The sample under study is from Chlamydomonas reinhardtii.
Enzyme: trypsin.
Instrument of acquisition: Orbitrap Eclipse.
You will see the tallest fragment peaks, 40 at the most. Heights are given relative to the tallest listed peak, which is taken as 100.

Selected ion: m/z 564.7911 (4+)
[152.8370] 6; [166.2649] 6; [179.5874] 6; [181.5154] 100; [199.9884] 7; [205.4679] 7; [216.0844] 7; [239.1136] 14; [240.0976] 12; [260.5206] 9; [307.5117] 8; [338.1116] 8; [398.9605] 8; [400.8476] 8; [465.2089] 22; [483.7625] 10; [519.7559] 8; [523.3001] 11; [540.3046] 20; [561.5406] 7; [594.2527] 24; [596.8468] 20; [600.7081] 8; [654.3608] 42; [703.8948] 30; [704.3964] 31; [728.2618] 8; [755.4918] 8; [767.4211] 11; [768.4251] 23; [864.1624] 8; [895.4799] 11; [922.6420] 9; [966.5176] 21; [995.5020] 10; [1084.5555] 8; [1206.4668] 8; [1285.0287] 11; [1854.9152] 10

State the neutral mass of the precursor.
Using (m/z − 1.00728) × 4, the mass is 2255.135 Da.

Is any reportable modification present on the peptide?
No, there is none to report.

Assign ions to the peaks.
523.3001 (y4) | 767.4211 (y6 +ML) | 895.4799 (y7 +Q) | 966.5176 (y8 +A) | 483.7625 (y8++) | 540.3046 (y9++ +I) | 596.8468 (y10++ +L) | 654.3608 (y11++ +D) | 703.8948 (y12++ +V) | 239.1136 (b2 +HT) | 465.2089 (b4 +PE) | 594.2527 (b5 +E) | 704.3964 (y12++ M+1)

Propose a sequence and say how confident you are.
HTPEEQQVDLIAQMLGYRK (99%)

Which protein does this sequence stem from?
Ammonium transporter (CHLRE_06g293051v5, A0A2K3DQF8), residues 551 to 569.